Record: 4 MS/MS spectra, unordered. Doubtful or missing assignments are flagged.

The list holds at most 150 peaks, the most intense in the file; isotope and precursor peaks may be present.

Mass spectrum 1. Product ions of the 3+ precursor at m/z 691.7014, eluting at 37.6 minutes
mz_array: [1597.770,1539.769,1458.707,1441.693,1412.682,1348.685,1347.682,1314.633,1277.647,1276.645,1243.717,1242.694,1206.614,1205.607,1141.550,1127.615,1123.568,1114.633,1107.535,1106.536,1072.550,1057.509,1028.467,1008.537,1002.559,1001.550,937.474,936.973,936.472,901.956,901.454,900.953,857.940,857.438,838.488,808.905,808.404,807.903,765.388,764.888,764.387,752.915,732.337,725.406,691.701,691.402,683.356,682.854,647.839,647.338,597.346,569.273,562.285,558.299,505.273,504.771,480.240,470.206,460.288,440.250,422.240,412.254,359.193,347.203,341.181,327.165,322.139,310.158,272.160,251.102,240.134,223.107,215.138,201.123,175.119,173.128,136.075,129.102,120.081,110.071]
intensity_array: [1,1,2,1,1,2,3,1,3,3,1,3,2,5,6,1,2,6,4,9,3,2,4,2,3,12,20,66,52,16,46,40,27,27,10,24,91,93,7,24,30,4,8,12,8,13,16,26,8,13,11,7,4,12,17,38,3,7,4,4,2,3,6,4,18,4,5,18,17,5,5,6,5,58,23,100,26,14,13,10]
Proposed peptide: K[Biotin]DVYVQLYLQHLTAR (90%)
Bonds covered: 12 of 14
Matched peaks: 110.071 [imm(H)], 136.075 [imm(Y)], 175.119 [y(1)], 347.203 [y(3)], 460.288 [y(4)], 470.206 [b(2)], 480.240 [b(6)^2+], 569.273 [b(3)], 597.346 [y(5)], 691.701 [parent^3+], 725.406 [y(6)], 732.337 [b(4)], 752.915 [y(12)^2+], 838.488 [y(7)], 1001.550 [y(8)], 1002.559 [y(8) isotope], 1072.550 [b(7)], 1114.633 [y(9)], 1242.694 [y(10)]

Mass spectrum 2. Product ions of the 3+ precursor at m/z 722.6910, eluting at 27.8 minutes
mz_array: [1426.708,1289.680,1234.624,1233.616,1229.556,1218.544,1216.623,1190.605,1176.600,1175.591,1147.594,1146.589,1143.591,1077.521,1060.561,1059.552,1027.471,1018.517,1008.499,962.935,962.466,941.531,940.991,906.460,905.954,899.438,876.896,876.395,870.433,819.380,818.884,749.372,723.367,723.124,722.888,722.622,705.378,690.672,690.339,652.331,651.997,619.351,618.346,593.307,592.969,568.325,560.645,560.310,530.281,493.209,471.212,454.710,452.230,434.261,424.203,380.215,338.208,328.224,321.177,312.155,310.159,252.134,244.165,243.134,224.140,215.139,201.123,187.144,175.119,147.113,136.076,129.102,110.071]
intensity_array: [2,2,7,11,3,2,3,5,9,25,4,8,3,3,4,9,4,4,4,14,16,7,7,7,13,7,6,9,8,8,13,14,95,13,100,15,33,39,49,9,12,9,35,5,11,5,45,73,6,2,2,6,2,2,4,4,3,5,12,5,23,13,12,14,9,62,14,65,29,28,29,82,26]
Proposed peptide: TLLSESSSQSSK[Biotin]SPSLSSK (90%)
Bonds covered: 10 of 18
Matched peaks: 129.102 [y(1)-H2O], 147.113 [y(1)], 187.144 [a(2)], 215.139 [b(2)], 321.177 [y(3)], 328.224 [b(3)], 434.261 [y(4)], 530.281 [y(8)^2+], 618.346 [y(6)], 619.351 [y(6) isotope], 705.378 [y(7)], 1059.552 [y(8)], 1060.561 [y(8) isotope], 1146.589 [y(9)], 1147.594 [y(9) isotope], 1233.616 [y(10)], 1234.624 [y(10) isotope]

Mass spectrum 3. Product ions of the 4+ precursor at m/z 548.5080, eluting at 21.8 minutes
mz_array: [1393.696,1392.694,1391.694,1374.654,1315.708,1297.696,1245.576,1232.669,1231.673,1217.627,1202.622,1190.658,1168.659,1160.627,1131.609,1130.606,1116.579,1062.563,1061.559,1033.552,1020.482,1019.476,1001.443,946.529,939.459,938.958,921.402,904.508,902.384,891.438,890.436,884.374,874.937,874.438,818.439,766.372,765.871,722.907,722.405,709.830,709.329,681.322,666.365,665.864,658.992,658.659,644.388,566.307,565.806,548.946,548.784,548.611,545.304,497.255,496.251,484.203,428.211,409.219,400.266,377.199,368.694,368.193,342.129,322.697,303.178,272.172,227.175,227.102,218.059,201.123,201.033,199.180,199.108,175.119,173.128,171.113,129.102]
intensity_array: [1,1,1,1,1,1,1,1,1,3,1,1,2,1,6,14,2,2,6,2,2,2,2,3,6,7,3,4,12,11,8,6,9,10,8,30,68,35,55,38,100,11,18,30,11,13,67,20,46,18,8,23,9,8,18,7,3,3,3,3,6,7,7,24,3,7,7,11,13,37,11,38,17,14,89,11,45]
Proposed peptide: GC[Carbamidomethyl]PEDAAVC[Carbamidomethyl]AVDKN[Deamidated]GSKNLGK (70%); else GC[Carbamidomethyl]PEDAAVC[Carbamidomethyl]AVDKNGSKN[Deamidated]LGK (10%); else anything else (20%)
Matched peaks for the leading candidate: 129.102 [y(1)-H2O], 218.059 [b(2)], 658.659 [y(19)^3+], 658.992 [y(19)^3+ isotope], 818.439 [y(8)], 874.438 [y(17)^2+], 874.937 [y(17)^2+ isotope], 938.958 [y(18)^2+], 939.459 [y(18)^2+ isotope], 946.529 [y(9)], 1061.559 [y(10)], 1062.563 [y(10) isotope], 1160.627 [y(11)], 1231.673 [y(12)], 1232.669 [y(12) isotope], 1391.694 [y(13)], 1392.694 [y(13) isotope], 1393.696 [y(13) 2nd isotope]

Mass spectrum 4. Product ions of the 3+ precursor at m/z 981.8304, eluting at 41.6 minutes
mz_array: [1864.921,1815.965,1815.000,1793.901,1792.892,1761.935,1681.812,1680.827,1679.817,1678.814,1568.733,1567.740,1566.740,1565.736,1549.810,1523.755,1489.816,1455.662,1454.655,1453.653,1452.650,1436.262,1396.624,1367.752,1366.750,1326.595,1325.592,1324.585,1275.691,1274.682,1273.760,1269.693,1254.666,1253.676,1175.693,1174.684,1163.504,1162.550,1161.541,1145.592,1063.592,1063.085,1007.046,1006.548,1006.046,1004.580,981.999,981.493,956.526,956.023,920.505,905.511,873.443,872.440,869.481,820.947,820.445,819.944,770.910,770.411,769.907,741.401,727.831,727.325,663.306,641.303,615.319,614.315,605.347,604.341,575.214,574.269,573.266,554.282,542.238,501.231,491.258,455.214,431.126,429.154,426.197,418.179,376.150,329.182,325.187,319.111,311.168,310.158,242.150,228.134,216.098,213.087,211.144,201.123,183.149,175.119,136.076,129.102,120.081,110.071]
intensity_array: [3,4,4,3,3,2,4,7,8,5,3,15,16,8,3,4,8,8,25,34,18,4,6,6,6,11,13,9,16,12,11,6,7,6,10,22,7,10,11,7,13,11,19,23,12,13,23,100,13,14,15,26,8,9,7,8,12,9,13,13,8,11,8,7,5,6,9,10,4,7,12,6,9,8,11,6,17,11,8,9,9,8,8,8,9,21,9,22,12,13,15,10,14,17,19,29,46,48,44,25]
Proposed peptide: QSINFSLQC[Carbamidomethyl]ALLLGAYSSDMHISTQR selected as M+3 (85%); else anything else (15%)
Bonds covered: 12 of 25
Matched peaks: 110.071 [imm(H)], 120.081 [imm(F)], 136.076 [imm(Y)], 175.119 [y(1)], 216.098 [b(2)], 242.150 [internal-LGA], 311.168 [b(3)-H2O], 329.182 [b(3)], 426.197 [b(4)-NH3], 491.258 [y(4)], 573.266 [b(5)-NH3], 574.269 [b(5)-NH3 isotope], 604.341 [y(5)], 605.347 [y(5) isotope], 741.401 [y(6)], 872.440 [y(7)], 873.443 [y(7) isotope], 1161.541 [y(10)], 1162.550 [y(10) isotope], 1324.585 [y(11)], 1325.592 [y(11) isotope], 1326.595 [y(11) 2nd isotope], 1452.650 [y(13)], 1453.653 [y(13) isotope], 1454.655 [y(13) 2nd isotope], 1455.662 [y(13) 3rd isotope], 1565.736 [y(14)], 1566.740 [y(14) isotope], 1567.740 [y(14) 2nd isotope], 1568.733 [y(14) 3rd isotope], 1678.814 [y(15)], 1679.817 [y(15) isotope], 1680.827 [y(15) 2nd isotope]

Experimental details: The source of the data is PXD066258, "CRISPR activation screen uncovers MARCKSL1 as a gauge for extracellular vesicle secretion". This one is from Homo sapiens. The study asks how cells balance plasma membrane budding and late endosome fusion in extracellular vesicle release, following up a CRISPRa screen that identified MARCKSL1 as a regulator of CD63 surface display. These runs are gel bands from TurboID proximity biotinylation pull-downs used to find MARCKSL1 interaction partners in human cells. TurboID streptavidin pull-down gel bands; reduction, alkylation, in-gel trypsin digestion. The protease here was trypsin. The method of fragmentation was HCD.